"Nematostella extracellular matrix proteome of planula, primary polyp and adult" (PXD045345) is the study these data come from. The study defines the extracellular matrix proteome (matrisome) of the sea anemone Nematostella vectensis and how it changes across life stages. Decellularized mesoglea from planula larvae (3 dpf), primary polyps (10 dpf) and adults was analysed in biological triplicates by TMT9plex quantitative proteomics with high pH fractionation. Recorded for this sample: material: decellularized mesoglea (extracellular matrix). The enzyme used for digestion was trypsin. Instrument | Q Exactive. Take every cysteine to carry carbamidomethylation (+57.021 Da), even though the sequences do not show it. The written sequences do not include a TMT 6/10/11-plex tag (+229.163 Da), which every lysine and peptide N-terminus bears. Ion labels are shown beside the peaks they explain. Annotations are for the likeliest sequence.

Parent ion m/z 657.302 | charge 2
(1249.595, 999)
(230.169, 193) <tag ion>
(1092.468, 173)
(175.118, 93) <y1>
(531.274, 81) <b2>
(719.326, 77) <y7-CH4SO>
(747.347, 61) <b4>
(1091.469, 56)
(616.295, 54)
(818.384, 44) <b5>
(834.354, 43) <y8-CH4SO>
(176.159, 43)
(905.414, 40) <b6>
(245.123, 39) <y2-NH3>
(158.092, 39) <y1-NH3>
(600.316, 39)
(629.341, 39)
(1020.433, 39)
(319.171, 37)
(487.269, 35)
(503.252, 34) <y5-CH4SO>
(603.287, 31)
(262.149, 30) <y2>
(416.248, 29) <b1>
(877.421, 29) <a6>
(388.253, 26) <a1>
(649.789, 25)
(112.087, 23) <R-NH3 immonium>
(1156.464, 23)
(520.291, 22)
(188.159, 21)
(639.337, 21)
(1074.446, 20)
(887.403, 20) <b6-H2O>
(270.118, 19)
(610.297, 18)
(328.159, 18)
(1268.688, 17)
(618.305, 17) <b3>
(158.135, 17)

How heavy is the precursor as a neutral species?
The neutral mass is 1312.589 Da, from (m/z − 1.00728) × 2.

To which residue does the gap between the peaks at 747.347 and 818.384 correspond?
Observed difference: 71.037. Matching residue: alanine (A). Residue mass: 71.037.

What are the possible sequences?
{"WDSEASM[+15.9949]SR": "99%"}

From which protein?
EF-hand domain-containing protein (NEMVEDRAFT_v1g160849, A7RN85), residues 834 to 842.

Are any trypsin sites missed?
Missed cleavages: none.

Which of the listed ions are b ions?
b1, b2, b3, b4, b5 and b6.

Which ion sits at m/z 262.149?
m/z 262.149: y2, the last 2 residues (SR), charge 1+.